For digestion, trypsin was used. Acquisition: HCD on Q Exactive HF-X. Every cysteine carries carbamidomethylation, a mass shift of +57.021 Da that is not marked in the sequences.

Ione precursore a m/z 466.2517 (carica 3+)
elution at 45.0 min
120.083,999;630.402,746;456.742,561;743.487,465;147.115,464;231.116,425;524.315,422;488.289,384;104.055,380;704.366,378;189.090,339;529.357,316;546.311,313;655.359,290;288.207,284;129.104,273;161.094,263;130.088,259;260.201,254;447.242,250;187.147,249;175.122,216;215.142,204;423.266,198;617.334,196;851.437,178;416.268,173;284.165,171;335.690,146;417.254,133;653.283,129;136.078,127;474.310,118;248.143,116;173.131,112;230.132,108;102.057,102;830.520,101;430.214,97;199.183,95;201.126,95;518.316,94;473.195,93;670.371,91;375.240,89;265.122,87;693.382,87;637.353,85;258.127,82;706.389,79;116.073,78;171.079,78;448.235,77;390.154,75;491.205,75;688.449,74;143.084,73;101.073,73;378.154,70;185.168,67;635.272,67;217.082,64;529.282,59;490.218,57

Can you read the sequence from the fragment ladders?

Precursor m/z 466.2517, charge 3+, neutral mass 1395.733 Da.

y ladder (C-terminus first), start = water + proton (19.018):
y1 175.122: +156.104 = R
y2 288.207: +113.085 = L/I
y3 417.254: +129.047 = E
y4 488.289: +71.035 = A
y5 617.334: +129.045 = E
y6 704.366: +87.032 = S
y7 851.437: +147.071 = F
Difference between MH+ and the last y ion: 545.30 = an unresolved gap

b ions in order from the N-terminus, measured from a proton (1.007):
b? 447.242: +446.235 = an unresolved gap
b? 546.311: +99.069 = V
b? 693.382: +147.071 = F

Sequence with mass gaps: {446.235}VFSEAELR. L is written for L/I.

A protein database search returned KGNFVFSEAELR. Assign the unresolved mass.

446.235: KGNF, 446.228 by calculation
Its calculated mass is 1395.715 Da, and the precursor gives 1395.733.

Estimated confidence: 99%
Ions assigned:
102.057,imm E
120.083,imm F
175.122,y1
288.207,y2
417.254,y3
430.214,b4-NH3
447.242,b4
488.289,y4
518.316,a5
529.282,b5-NH3
546.311,b5
617.334,y5
693.382,b6
704.366,y6
851.437,y7
Probable co-eluting peptide: TSLTIQLR/2 at m/z 466.29, with b2 189.090, y3 416.268, y4 529.357, y5 630.402, y6 743.487, y7 830.520